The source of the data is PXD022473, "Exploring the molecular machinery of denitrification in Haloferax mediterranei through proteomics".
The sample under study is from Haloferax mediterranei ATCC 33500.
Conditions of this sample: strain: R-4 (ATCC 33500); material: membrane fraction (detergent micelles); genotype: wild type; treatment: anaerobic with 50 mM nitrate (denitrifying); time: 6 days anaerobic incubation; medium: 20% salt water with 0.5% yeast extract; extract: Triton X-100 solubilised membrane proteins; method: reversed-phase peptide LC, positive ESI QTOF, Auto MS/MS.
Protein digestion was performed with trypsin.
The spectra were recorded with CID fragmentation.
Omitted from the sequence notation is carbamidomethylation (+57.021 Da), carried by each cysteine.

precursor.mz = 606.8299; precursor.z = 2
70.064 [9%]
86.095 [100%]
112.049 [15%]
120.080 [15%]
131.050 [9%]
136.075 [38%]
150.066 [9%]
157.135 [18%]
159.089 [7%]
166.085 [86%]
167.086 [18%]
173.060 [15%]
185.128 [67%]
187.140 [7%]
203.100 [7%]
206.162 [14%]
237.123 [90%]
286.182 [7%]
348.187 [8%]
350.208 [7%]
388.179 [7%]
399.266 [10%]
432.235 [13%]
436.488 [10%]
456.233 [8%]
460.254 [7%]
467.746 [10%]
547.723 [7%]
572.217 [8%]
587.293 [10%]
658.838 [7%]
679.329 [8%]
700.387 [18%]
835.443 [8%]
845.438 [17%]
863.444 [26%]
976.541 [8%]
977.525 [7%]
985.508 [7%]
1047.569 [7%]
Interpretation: LALTTAEYLAF
Match confidence: high
Mods: none | Matched intensity: 68% | Bonds covered: 6 of 10 | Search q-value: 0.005 | Protein match: A-type ATP synthase subunit B (atpB, I3R1D2) | Position in protein: 230-240 | Organism: Haloferax mediterranei | Neutral mass: 1211.645 Da | Termini: one end was not made by the enzyme | Stretches of unproven order: L1-A2, L3-T4, T5-E7
Peak annotations: 86.095 is Imm-L/I; 120.080 is Imm-F; 136.075 is Imm-Y; 157.135 is a2; 166.085 is y1; 185.128 is b2; 237.123 is y2; 350.208 is y3; 399.266 is b4; 700.387 is b7; 845.438 is b8-H2O; 863.444 is b8; 976.541 is b9; 1047.569 is b10